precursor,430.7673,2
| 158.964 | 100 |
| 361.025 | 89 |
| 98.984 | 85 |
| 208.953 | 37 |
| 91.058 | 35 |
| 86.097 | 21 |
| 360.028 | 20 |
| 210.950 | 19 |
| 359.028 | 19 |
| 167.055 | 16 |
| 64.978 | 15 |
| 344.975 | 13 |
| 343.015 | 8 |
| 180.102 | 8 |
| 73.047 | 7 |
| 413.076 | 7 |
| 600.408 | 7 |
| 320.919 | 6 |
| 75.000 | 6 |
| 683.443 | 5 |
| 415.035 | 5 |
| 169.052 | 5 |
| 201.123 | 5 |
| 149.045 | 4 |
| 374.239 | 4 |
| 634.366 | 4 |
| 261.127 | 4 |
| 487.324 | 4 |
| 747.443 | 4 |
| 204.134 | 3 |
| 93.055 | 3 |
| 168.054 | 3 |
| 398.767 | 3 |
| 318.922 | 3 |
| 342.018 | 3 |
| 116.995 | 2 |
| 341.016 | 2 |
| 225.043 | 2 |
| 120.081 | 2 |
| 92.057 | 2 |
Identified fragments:
86.097  immonium L/I
600.408  y6
683.443  y7-CH4SO
374.239  y4
261.127  b2
487.324  y5
747.443  y7
204.134  y2
398.767  prec-CH4SO(2+)
Match: IM(+15.99)LLGLGK [good]
Modifications: oxidation on M2; Formula: C39H73N9O10S; Monoisotopic mass: 859.5201 Da; Matched intensity: 9%; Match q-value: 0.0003; Taxon: Nitrososphaera viennensis

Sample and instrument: Sample origin: Nitrososphaera viennensis EN76. Experimental condition: strain: EN76; material: membrane fraction; medium: freshwater medium with ammonium chloride and pyruvate; setting: continuous bioreactor culture; extract: n-dodecyl-beta-D-maltoside solubilised membrane proteins, gel bands. Proteolysis was carried out with trypsin. The spectra were recorded on Q Exactive HF. Fragment peaks have been charge-reduced to 1+ wherever their charge could be determined.